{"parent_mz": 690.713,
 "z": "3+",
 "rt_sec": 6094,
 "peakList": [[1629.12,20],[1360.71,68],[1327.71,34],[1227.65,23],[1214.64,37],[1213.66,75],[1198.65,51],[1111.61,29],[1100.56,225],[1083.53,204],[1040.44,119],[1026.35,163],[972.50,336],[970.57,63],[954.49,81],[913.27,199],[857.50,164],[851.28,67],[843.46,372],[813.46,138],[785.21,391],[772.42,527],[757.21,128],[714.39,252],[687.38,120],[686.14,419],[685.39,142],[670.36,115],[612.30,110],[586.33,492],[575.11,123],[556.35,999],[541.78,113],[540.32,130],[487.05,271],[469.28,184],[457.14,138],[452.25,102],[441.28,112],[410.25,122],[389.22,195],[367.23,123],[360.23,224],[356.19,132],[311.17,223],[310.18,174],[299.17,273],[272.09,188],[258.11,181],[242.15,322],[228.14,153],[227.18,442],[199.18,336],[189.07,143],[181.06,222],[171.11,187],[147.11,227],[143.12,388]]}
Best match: GIQGLLQFIQEASEPVNVK (almost certain)
Modified residues: none
Formula: C93H152N24O29
Intensity explained: 60%
Cleavages seen: 14 of 18
Protein: Exonuclease 1 (Exo1, Q9QZ11)
Position in protein: 2-20
Order taken from the database: G1-I2, L6-Q7, P15-V16, N17-V18
Fragment matches:
143.12	a2
147.11	y1
171.11	b2
199.18	internal-LL-CO
227.18	internal-LL
242.15	internal-IQ
258.11	internal-QE
299.17	b3
311.17	internal-PVN
356.19	b4
360.23	y3
389.22	internal-LQF
441.28	y4-H2O
452.25	b5-NH3
469.28	b5
541.78	y10-H2O++
556.35	y5
685.39	y6
772.42	y7
843.46	y8
857.50	b8
954.49	y9-H2O
970.57	b9
972.50	y9
1083.53	y10-NH3
1100.56	y10
1213.66	y11
1360.71	y12

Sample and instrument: The specimen is from Mus musculus. Sample conditions: material: nuclear extract; extract: GFP-trap immunoprecipitate. Digestion protease: trypsin. Instrument and fragmentation method: Q Exactive HF-X, HCD.